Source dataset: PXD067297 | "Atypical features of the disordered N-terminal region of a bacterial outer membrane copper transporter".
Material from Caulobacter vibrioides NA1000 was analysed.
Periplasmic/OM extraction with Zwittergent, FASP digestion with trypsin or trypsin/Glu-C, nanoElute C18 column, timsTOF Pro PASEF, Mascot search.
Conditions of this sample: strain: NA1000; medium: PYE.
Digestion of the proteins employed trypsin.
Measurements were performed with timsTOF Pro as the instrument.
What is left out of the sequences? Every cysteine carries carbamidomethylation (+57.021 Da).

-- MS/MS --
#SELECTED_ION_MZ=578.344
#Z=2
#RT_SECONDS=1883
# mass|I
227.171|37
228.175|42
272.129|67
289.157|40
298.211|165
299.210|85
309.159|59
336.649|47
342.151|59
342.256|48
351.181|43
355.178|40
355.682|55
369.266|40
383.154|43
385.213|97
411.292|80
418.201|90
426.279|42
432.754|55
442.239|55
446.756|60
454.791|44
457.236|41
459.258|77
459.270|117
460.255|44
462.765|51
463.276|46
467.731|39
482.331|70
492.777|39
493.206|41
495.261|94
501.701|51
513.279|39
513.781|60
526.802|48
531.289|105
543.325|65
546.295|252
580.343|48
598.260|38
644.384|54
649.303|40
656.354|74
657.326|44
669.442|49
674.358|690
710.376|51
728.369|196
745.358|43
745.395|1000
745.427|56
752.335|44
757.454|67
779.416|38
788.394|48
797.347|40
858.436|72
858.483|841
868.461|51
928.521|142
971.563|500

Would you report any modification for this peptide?
No modifications to list.

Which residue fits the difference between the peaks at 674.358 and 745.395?
The gap amounts to 71.037; the matching residue is alanine (A) at residue mass 71.037.

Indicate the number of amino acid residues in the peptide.
11 residues in total.

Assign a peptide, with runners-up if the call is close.
AILLAQSGLNR - 0.99

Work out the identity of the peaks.
745.40 → y7
858.48 → y8
674.36 → y6
971.56 → y9
546.30 → y5
728.37 → y7-NH3
298.21 → b3
459.27 → y4
385.21 → y3-NH3
411.29 → b4
656.35 → y6-H2O
482.33 → b5
442.24 → y4-NH3
657.33 → y6-NH3
289.16 → y2